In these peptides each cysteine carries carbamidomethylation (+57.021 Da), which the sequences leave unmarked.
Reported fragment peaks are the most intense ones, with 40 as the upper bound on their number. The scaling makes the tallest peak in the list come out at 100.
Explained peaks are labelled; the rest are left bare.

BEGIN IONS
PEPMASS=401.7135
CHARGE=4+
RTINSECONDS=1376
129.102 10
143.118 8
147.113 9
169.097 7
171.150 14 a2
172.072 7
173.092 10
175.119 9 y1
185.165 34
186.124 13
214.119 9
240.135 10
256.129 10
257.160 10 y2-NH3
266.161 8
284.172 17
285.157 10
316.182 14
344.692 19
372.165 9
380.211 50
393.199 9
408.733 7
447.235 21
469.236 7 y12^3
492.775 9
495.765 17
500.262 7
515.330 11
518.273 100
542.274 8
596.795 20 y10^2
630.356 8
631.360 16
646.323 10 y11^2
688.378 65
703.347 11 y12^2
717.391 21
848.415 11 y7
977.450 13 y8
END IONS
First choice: VVNVSKESDEDKVR (0.90)
Chemical formula: C66H114N20O26 | Theoretical neutral mass: 1602.8213 Da | Share of listed intensity explained: 16% | From protein: DNA-binding response regulator, LuxR family (cbdbA386, A0A916KLX5) | Protein's organism: Dehalococcoides mccartyi | Order not fixed by the main ion series: S5-K6, S8-V13

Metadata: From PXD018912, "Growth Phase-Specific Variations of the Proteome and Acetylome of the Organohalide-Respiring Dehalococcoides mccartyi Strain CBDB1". The material is from Dehalococcoides mccartyi CBDB1. Recorded for this sample: strain: CBDB1; material: cells; medium: carbonate-buffered synthetic medium with acetate, hydrogen and 1,2,3-trichlorobenzene. Cleaved with trypsin.